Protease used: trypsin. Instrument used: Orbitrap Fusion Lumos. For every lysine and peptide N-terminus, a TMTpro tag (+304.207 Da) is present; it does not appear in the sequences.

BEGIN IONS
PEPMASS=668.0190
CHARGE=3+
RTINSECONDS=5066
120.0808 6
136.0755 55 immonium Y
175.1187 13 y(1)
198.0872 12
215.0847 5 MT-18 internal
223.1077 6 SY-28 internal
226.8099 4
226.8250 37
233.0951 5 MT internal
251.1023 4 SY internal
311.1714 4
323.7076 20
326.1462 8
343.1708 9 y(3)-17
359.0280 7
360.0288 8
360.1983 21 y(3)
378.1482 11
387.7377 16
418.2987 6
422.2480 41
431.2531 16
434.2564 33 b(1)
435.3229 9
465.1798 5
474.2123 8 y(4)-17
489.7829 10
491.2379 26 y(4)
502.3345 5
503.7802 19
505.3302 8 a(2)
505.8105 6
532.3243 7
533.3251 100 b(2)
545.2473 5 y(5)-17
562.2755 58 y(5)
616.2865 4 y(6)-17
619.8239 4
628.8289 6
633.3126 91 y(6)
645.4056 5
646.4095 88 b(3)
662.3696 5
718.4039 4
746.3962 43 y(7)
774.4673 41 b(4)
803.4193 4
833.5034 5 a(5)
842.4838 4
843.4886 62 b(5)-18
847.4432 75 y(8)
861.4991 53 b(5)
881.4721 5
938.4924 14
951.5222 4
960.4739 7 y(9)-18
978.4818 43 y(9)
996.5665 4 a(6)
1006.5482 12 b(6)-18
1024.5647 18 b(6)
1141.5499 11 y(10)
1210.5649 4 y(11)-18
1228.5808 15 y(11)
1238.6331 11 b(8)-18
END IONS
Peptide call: EVLQSYMTLAAMGQR (confident, 99%)
Modified residues: only the fixed ones; Share of listed intensity explained: 75%; Bonds covered: 13 of 14; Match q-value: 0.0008; Source protein: Penicillin-binding protein 1B (mrcB, Q6MI27); Position in protein: 609-623; Neutral mass: 2001.035 Da